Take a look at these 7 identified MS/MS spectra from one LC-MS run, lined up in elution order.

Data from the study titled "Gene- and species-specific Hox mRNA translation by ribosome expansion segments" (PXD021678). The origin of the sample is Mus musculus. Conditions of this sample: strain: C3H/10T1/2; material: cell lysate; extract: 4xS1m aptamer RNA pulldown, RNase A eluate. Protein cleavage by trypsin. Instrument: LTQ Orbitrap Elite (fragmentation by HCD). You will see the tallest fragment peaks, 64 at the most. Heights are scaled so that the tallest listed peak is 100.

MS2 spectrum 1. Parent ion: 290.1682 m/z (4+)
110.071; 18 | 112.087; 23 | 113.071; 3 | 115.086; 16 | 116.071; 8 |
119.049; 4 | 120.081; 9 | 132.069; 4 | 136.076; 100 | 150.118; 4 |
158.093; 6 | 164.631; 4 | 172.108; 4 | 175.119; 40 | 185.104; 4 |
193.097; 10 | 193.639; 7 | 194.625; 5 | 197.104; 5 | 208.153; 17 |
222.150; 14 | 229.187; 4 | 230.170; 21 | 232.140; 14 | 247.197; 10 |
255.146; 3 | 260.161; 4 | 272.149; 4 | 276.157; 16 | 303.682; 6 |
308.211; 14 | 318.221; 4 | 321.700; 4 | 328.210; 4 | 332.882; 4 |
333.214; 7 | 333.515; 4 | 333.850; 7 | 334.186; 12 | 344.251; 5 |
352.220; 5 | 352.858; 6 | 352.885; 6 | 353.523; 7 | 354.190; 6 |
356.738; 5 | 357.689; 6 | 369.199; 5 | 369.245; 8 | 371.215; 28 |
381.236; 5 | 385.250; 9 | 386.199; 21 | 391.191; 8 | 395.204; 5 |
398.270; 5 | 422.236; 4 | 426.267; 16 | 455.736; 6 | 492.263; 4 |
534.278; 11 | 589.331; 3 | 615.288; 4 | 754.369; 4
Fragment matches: 112.087 [Imm-R-NH3]; 136.076 [Imm-Y]; 158.093 [y1-NH3]; 175.119 [y1]; 193.639 [b1²⁺]; 194.625 [y3²⁺]; 222.150 [b2²⁺]; 230.170 [tag ion]; 276.157 [y4²⁺]; 303.682 [b3²⁺]; 357.689 [y5²⁺]; 371.215 [y3-NH3]; 386.199 [y6²⁺]; 426.267 [b2-NH3]; 534.278 [y4-NH3]; 589.331 [b3-NH3]; 754.369 [y6-NH3]
Best hit: [TMT6plex]-RGYYGRR picked at isotope +1, 0.90
Modified residues: a TMT 6/10/11-plex tag on the N-terminus; Calculated monoisotopic mass: 1155.6464 Da; Matched intensity: 51%

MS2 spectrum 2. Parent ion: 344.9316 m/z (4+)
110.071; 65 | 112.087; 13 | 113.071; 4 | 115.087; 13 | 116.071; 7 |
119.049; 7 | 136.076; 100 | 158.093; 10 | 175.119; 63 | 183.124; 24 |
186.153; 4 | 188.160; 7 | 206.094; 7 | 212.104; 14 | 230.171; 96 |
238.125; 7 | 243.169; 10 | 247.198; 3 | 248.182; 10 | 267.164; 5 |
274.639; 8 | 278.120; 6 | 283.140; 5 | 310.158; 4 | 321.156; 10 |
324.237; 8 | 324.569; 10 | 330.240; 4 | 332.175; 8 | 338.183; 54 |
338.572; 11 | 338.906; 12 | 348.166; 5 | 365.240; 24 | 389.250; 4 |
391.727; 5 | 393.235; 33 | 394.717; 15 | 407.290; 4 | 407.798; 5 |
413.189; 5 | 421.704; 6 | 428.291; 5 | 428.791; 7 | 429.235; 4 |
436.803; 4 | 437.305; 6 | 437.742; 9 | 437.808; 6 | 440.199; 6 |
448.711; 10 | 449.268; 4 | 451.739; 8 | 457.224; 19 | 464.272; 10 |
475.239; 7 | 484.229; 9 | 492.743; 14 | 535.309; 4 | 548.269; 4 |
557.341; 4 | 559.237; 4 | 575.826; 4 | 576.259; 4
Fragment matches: 110.071 [Imm-H]; 112.087 [Imm-R-NH3]; 136.076 [Imm-Y]; 158.093 [y1-NH3]; 175.119 [y1]; 230.171 [tag ion]; 238.125 [y3²⁺]; 321.156 [y2-NH3]; 338.183 [y2]; 365.240 [a1]; 393.235 [b1]; 394.717 [b5²⁺]; 413.189 [y6-NH3²⁺]; 421.704 [y6²⁺]; 448.711 [y7-NH3²⁺]; 451.739 [b6²⁺]; 457.224 [y7²⁺]; 464.272 [b2]; 475.239 [y3]; 484.229 [y8-NH3²⁺]; 492.743 [y8²⁺]; 535.309 [b3]
Best hit: [TMT6plex]-YAAD[Dehydrated]RNHYR, 0.85
Modified residues: a TMT 6/10/11-plex tag on the N-terminus and dehydration on D4; Calculated monoisotopic mass: 1375.6948 Da; Matched intensity: 67%

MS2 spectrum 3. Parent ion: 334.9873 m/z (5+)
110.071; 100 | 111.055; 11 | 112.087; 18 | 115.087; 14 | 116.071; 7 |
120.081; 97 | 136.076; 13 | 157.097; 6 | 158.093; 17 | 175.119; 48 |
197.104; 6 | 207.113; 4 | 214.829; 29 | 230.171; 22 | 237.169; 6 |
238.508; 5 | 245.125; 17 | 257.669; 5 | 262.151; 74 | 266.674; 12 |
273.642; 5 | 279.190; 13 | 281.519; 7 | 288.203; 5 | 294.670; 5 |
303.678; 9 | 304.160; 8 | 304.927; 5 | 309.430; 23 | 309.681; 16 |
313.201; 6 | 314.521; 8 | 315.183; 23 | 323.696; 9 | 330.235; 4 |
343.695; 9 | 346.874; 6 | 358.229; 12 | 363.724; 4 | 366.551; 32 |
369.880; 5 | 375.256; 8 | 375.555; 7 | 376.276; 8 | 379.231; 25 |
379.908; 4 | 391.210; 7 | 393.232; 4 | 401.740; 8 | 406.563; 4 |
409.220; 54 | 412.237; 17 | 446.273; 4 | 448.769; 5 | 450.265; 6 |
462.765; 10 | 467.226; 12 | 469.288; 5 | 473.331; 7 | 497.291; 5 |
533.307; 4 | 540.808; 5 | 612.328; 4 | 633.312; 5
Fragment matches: 110.071 [Imm-H]; 112.087 [Imm-R-NH3]; 120.081 [Imm-F]; 157.097 [int GV]; 158.093 [y1-NH3]; 175.119 [y1]; 230.171 [tag ion]; 245.125 [y2-NH3]; 257.669 [b2²⁺]; 262.151 [y2]; 273.642 [y4²⁺]; 313.201 [int GVR]; 314.521 [b6³⁺]; 315.183 [b3²⁺]; 330.235 [a1]; 343.695 [b4²⁺]; 346.874 [b7³⁺]; 358.229 [b1]; 391.210 [y3-H2O]; 393.232 [b5²⁺]; 409.220 [y3]; 462.765 [b6-NH3²⁺]; 612.328 [b3-NH3]; 633.312 [y5]
Best hit: [TMT6plex]-QRN[Deamidated]GVRPSHFSR, 0.99
Modified residues: a TMT 6/10/11-plex tag on the N-terminus and deamidation on N3; Calculated monoisotopic mass: 1669.8964 Da; Matched intensity: 60%

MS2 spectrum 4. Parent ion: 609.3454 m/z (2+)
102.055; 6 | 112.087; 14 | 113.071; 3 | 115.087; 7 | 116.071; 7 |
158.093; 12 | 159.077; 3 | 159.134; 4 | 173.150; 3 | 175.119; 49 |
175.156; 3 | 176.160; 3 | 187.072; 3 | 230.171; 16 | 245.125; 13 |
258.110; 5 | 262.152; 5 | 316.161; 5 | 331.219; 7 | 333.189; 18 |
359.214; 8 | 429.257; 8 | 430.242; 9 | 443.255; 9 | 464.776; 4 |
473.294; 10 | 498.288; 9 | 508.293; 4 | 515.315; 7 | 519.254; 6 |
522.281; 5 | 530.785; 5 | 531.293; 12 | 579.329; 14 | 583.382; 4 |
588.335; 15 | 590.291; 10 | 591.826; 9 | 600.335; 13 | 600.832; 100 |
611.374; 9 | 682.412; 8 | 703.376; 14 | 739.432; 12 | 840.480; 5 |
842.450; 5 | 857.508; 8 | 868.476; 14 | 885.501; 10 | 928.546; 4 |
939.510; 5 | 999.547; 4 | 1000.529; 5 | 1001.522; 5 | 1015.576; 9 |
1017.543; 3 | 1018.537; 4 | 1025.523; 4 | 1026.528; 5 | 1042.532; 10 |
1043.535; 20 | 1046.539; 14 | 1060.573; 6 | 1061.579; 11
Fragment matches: 102.055 [Imm-E]; 112.087 [Imm-R-NH3]; 158.093 [y1-NH3]; 159.077 [int AS]; 175.119 [y1]; 187.072 [int GE]; 230.171 [tag ion]; 245.125 [y2-NH3]; 258.110 [int AGE]; 262.152 [y2]; 316.161 [y3-NH3]; 331.219 [a1]; 333.189 [y3]; 359.214 [b1]; 430.242 [y8²⁺]; 443.255 [b6²⁺]; 498.288 [b2-NH3]; 515.315 [b2]; 519.254 [y5]; 590.291 [y6]; 600.335 [prec-H2O²⁺]; 600.832 [prec-NH3²⁺]; 611.374 [b3-NH3]; 682.412 [b4-NH3]; 703.376 [y7]; 739.432 [b5-NH3]; 842.450 [y8-NH3]; 857.508 [a6]; 868.476 [b6-NH3]; 885.501 [b6]; 939.510 [b7-NH3]
Best hit: [TMT6plex]-ERIAGEASR, 0.99
Modified residues: a TMT 6/10/11-plex tag on the N-terminus; Calculated monoisotopic mass: 1216.6727 Da; Matched intensity: 64%; Cleavage: one end was not made by the enzyme

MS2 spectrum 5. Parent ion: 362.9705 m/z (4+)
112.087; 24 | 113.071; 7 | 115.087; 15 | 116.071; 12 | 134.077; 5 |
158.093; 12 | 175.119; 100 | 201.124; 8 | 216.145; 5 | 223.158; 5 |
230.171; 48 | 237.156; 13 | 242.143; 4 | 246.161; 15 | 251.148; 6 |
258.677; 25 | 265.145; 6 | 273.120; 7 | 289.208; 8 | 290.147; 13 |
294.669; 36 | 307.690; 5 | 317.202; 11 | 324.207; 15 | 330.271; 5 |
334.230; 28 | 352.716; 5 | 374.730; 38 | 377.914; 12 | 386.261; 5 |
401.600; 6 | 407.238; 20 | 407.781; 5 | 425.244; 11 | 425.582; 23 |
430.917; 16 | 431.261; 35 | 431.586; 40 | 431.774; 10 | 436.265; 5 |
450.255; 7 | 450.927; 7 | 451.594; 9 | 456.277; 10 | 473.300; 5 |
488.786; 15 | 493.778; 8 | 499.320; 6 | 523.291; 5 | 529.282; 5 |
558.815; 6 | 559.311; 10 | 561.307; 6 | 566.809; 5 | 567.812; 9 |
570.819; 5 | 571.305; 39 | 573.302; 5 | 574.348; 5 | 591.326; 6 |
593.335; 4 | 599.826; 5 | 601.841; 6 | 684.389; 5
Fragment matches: 112.087 [Imm-R-NH3]; 158.093 [y1-NH3]; 175.119 [y1]; 230.171 [tag ion]; 237.156 [b2²⁺]; 273.120 [y2-NH3]; 289.208 [a1]; 290.147 [y2]; 294.669 [b3²⁺]; 317.202 [b1]; 324.207 [y3²⁺]; 374.730 [y4²⁺]; 456.277 [b2-NH3]; 473.300 [b2]; 488.786 [y6²⁺]; 571.305 [b3-NH3]; 684.389 [b4-NH3]
Best hit: [TMT6plex]-SRN[Deamidated]LTK[TMT6plex]DR, 0.99
Modified residues: a TMT 6/10/11-plex tag on the N-terminus, deamidation on N3 and a TMT 6/10/11-plex tag on K6; Calculated monoisotopic mass: 1447.8513 Da; Matched intensity: 46%

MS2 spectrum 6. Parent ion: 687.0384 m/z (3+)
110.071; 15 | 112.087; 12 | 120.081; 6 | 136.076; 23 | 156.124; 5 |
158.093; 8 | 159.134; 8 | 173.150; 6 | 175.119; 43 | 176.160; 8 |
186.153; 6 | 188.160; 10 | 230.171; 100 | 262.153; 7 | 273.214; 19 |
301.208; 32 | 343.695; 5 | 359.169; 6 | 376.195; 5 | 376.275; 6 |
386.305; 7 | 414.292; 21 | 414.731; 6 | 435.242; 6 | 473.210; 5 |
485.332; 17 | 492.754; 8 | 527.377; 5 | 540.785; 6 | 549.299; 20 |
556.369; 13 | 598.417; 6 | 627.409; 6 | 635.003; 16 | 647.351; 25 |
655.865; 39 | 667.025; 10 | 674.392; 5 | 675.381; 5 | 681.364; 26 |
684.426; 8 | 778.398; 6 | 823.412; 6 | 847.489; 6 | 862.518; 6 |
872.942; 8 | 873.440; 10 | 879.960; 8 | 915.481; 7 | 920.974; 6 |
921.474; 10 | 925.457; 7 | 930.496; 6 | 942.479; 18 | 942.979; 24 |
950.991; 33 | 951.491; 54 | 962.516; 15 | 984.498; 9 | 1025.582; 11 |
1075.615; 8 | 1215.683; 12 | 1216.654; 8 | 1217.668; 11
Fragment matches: 112.087 [Imm-R-NH3]; 136.076 [Imm-Y]; 158.093 [y1-NH3]; 175.119 [y1]; 230.171 [tag ion]; 262.153 [y2]; 273.214 [a1]; 301.208 [b1]; 359.169 [y3-NH3]; 376.195 [y3]; 414.292 [b2]; 473.210 [y4-NH3]; 485.332 [b3]; 556.369 [b4]; 627.409 [b5]; 681.364 [prec-NH3³⁺]; 684.426 [b6]; 823.412 [y13²⁺]; 847.489 [b7]; 879.960 [y14²⁺]; 984.498 [b8]; 1075.615 [y7]
Best hit: [TMT6plex]-ALAAAGYDVEK[TMT6plex]NNSR plus a sodium ion in place of a proton (+21.982 Da), site not determined, 0.90

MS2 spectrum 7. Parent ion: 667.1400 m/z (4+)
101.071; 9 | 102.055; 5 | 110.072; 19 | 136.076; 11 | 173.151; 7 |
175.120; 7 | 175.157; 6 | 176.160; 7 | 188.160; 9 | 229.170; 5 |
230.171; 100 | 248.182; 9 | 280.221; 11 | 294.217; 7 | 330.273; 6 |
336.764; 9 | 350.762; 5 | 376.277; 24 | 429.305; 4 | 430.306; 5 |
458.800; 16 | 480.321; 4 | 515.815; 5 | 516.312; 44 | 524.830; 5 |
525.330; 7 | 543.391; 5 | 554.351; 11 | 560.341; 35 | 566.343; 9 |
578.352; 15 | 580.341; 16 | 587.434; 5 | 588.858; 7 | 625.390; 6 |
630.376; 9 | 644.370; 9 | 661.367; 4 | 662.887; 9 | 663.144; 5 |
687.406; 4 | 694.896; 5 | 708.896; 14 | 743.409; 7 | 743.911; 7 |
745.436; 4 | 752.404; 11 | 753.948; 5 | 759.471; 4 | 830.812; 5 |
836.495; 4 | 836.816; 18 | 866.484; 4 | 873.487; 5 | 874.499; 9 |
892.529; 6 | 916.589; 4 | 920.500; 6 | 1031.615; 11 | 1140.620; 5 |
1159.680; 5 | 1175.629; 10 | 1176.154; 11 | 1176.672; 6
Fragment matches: 101.071 [Imm-Q]; 102.055 [Imm-E]; 230.171 [tag ion]; 294.217 [b1²⁺]; 350.762 [b2²⁺]; 376.277 [y1]; 458.800 [b4²⁺]; 516.312 [b5²⁺]; 525.330 [y4²⁺]; 560.341 [y2-H2O]; 578.352 [y2]; 580.341 [b6²⁺]; 587.434 [b1]; 625.390 [y6²⁺]; 644.370 [b7²⁺]; 662.887 [prec-NH3⁴⁺]; 663.144 [prec-NH3⁴⁺ isotope]; 708.896 [b8²⁺]; 743.409 [b9-H2O²⁺]; 743.911 [b9-H2O²⁺ isotope]; 745.436 [y8-NH3²⁺]; 752.404 [b9²⁺]; 753.948 [y8²⁺]; 866.484 [y10-H2O²⁺]; 916.589 [b4]; 1031.615 [b5]; 1159.680 [b6]
Best hit: [TMT6plex]-K[TMT6plex]ITDDQQESLNK[TMT6plex]W[Oxidation]K[TMT6plex], 0.90
Modified residues: a TMT 6/10/11-plex tag on the N-terminus, a TMT 6/10/11-plex tag on K1, a TMT 6/10/11-plex tag on K12, oxidation on W13 and a TMT 6/10/11-plex tag on K14; Calculated monoisotopic mass: 2664.5258 Da; Matched intensity: 59%